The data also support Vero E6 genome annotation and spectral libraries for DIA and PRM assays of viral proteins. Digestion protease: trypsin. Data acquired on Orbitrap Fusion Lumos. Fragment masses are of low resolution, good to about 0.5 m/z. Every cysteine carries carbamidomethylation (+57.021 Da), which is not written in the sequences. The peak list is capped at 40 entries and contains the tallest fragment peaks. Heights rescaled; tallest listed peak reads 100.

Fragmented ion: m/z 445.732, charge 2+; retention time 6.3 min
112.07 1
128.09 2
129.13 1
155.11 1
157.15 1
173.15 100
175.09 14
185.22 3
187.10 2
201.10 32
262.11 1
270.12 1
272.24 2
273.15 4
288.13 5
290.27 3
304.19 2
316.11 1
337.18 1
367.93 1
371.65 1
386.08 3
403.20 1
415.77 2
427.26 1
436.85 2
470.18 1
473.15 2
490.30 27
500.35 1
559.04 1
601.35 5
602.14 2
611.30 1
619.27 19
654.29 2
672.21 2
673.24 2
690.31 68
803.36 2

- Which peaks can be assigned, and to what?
  * 173.15 = a2+
* 175.09 = y1+
* 201.10 = b2+
* 273.15 = y2-NH3+
* 290.27 = y2+
* 386.08 = y3-NH3+
* 490.30 = y4+
* 601.35 = b6+
* 619.27 = y5+
* 672.21 = y6-H2O+
* 690.31 = y6+

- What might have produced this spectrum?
  SLAESLDR
Confidence: very strong

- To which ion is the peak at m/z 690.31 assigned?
  m/z: 690.31 | Ion: y6+ | Description: the last 6 residues (AESLDR), charge 1+

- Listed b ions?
  b2 and b6.